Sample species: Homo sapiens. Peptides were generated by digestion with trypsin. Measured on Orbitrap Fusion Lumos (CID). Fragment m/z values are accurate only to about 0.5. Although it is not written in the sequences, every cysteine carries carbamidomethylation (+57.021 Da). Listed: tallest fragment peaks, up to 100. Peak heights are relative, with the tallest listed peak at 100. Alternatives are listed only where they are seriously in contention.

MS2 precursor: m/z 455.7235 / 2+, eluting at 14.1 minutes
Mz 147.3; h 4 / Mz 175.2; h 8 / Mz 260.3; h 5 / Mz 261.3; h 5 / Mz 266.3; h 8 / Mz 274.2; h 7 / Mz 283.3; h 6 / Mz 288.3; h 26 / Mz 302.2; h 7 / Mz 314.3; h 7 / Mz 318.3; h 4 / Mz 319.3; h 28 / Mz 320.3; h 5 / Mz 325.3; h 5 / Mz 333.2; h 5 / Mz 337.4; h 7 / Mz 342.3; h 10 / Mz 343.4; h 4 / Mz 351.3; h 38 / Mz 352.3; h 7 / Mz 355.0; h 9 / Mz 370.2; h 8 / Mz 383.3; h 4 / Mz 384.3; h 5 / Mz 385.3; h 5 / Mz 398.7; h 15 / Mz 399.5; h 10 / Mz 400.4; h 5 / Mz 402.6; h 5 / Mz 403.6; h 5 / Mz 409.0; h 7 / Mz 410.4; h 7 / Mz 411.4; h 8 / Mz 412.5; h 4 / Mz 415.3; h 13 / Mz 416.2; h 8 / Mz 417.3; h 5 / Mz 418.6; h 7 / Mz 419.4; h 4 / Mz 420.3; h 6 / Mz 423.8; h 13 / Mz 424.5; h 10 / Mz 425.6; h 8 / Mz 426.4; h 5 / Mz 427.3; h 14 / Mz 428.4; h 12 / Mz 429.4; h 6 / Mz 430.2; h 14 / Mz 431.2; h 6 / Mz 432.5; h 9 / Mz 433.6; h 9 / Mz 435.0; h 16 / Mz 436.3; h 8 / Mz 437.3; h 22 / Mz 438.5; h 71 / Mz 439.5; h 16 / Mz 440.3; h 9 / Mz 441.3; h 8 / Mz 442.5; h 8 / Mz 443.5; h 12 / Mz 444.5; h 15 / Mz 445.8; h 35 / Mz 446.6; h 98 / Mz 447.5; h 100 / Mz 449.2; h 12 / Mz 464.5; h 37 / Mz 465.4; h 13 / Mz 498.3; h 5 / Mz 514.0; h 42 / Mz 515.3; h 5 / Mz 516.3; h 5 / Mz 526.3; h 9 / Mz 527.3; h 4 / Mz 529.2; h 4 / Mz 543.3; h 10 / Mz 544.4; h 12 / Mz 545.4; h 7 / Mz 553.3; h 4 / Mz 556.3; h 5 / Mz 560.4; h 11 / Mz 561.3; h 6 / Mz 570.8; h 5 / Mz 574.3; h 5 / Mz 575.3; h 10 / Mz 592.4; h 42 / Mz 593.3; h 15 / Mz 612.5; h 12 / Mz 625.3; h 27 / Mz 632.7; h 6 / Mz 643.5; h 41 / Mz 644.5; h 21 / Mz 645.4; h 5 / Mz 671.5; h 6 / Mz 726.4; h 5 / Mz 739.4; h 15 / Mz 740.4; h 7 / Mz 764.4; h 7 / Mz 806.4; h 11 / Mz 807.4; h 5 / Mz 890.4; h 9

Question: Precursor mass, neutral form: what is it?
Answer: From (m/z − 1.00728) × 2 we get 909.432 Da.

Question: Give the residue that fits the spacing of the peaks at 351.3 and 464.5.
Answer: The step is 113.2; leucine or isoleucine (L/I) has residue mass 113.1 and matches it.

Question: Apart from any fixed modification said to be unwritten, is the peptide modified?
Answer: Yes, this peptide carries oxidation on M7.

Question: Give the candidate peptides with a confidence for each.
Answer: NGFQIGM[+15.9949]K
Certainty: 99%

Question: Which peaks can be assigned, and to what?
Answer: y_1+ at 147.3, b_3-NH3+ at 302.2, b_3+ at 319.3, y_3-H2O+ at 333.2, y_3+ at 351.3, y_3+ isotope at 352.3, b_4-NH3+ at 430.2, precursor-H2O++ at 446.6, y_4+ at 464.5, y_4+ isotope at 465.4, b_5-NH3+ at 543.3, b_5+ at 560.4, b_5+ isotope at 561.3, y_5+ at 592.4, y_5+ isotope at 593.3, y_6+ at 739.4, y_6+ isotope at 740.4, b_7+ at 764.4